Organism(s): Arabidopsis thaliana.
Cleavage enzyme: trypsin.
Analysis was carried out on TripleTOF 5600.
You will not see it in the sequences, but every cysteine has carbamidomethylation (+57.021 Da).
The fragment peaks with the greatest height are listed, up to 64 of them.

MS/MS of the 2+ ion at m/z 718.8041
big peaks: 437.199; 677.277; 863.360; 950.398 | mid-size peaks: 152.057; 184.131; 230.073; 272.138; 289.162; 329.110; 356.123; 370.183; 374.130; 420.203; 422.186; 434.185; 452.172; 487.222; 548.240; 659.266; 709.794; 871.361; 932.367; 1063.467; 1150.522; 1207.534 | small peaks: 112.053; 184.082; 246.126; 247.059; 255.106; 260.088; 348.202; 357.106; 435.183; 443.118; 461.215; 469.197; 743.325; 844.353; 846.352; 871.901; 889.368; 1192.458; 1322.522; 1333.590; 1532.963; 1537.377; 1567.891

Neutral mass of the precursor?
A neutral mass of 1435.594 Da follows from (m/z − 1.00728) × 2.

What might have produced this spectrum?
NDGSLSWESGDNR - 99%

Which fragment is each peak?
b2+ (230.073), int(DGS) (260.088), y2-NH3+ (272.138), y2+ (289.162), b4-H2O+ (356.123), b4-NH3+ (357.106), b4+ (374.130), y4+ (461.215), b5-H2O+ (469.197), b5+ (487.222), y5+ (548.240), y6-H2O+ (659.266), y6+ (677.277), prec-H2O++ (709.794), y7-NH3+ (846.352), y7+ (863.360), b8-H2O+ (871.361), b8+ (889.368), y8-H2O+ (932.367), y8+ (950.398), y9+ (1063.467), y10+ (1150.522), y11+ (1207.534)

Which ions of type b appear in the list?
b2, b4, b5 and b8.

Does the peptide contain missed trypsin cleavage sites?
None were missed.

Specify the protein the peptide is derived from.
Phosphoglucan, water dikinase, chloroplastic (GWD3, Q6ZY51), residues 136 to 148; number of other genes with the same peptide: 4.

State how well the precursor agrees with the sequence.
The error is -1.9 ppm relative to the theoretical m/z of 718.8055.